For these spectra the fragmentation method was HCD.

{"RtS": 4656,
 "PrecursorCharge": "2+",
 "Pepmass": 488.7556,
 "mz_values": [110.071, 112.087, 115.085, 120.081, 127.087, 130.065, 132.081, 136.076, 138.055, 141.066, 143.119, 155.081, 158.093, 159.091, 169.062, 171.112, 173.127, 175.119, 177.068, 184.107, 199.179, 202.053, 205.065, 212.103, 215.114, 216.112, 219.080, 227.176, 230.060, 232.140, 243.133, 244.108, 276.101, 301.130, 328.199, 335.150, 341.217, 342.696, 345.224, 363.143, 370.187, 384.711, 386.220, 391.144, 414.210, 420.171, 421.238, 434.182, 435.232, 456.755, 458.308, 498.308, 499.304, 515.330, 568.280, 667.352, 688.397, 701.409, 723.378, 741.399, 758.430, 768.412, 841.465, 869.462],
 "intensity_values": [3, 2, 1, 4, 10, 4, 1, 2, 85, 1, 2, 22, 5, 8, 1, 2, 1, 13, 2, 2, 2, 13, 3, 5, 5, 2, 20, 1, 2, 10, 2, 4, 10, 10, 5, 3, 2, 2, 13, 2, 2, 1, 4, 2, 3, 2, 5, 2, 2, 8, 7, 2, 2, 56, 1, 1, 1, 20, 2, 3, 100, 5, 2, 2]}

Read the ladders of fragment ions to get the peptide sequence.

The 2+ precursor at m/z 488.7556 corresponds to a neutral mass of 975.497 Da.

For the y series, read from the C-terminus and start from water plus a proton (19.018):
y1 175.119: +156.101 = R
y2 232.140: +57.021 = G
y3 345.224: +113.084 = L/I
y4 458.308: +113.084 = L/I
y5 515.330: +57.022 = G
y6 701.409: +186.079 = W
y7 758.430: +57.021 = G
Spacing between the final y ion and MH+: 218.07 = a gap that may be A + M(+15.99), or M + S (this step gives no order)

Take a proton (1.007) as the start and read the b series from the N-terminus:
b2 219.080: +218.073 = a gap that may be A + M(+15.99), or M + S (this step gives no order)
b3 276.101: +57.021 = G

Sequence with mass gaps: <gap 218.073>GWGLLGR. Any L could be I.

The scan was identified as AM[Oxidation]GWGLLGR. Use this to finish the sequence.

218.073 Da is AM[Oxidation], whose residues add up to 218.073.
The peptide's calculated mass is 975.496 Da.

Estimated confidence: very strong
Peak identities: {"y1": 175.119, "y2": 232.140, "y3": 345.224, "y4": 458.308, "y5": 515.330, "y6": 701.409, "y7": 758.430, "b2": 219.080, "b3": 276.101, "y1-NH3": 158.093, "y2-NH3": 215.114, "y3-NH3": 328.199, "y5-NH3": 498.308, "y6-NH3++": 342.696, "y7-NH3": 741.399, "y8-CH4SO": 841.465, "b2-CH4SO": 155.081, "b3-CH4SO": 212.103, "prec-CH4SO++": 456.755, "internal-GL-CO": 143.119, "internal-GL": 171.112, "internal-M[Oxidation]G-CO": 177.068, "internal-LL-CO": 199.179, "internal-M[Oxidation]G": 205.065, "internal-GW-CO": 216.112, "internal-LL": 227.176, "internal-GW": 244.108, "internal-GWG": 301.130, "internal-GLLG": 341.217, "internal-M[Oxidation]GW": 391.144, "imm. R-NH3": 112.087, "imm. W": 159.091}